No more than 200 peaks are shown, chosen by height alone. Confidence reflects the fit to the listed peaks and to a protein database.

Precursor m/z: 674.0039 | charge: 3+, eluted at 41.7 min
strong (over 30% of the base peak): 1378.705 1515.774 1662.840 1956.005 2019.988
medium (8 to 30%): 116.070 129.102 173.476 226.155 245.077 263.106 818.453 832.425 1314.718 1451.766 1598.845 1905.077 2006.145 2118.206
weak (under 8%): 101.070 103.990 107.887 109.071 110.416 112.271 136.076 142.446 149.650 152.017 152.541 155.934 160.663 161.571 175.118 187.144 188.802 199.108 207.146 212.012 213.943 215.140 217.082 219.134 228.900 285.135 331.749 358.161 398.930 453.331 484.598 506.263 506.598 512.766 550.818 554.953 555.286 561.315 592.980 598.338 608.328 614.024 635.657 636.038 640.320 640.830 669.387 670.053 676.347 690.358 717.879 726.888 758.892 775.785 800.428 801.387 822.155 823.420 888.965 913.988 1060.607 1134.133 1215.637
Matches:
#1 DEIFHVDM[Oxidation]AKKETVWR	99%
Molecular formula: C90H138N24O27S
Explained intensity: 55%
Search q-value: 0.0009
Source protein: HLA class II histocompatibility antigen, DR alpha chain (HLA-DRA, P01903)
Location: 54-69
Species: Homo sapiens
Order not shown by the fragments: V6-K10, T13-W15
Interpreted peaks:
mz,ion
175.118,y1
217.082,a2
245.077,b2
358.161,b3
554.953,y13+++
561.315,y4
635.657,y15+++
690.358,y5
818.453,y6
1314.718,y11-CH4SO
1378.705,y11
1451.766,y12-CH4SO
1515.774,y12
1598.845,y13-CH4SO
1662.840,y13
2019.988,prec

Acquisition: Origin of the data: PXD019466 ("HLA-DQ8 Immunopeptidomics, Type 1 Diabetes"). organism=Homo sapiens. Peptides presented by HLA-DQ8 were immunopurified from one EBV-transformed B lymphoblastoid cell line to identify linear, spliced and modified peptides. The design is a single sample split into HPLC fractions, with no comparison between conditions. Cells lysed, HLA-DQ purified with anti-DQ antibody (SPV-L3), peptides eluted with acetic acid, RP-HPLC fractionated, concatenated fractions analysed by nanoLC on Orbitrap Fusion, data-dependent acquisition. Conditions of this sample: material: B lymphoblastoid cells (EBV-transformed), HLA-DQ8 immunopurified peptides; extract: anti-HLA-DQ immunoaffinity, acid elution. Data were acquired on peptides that had not been treated with a protease. The mass spectrometer was Orbitrap Fusion.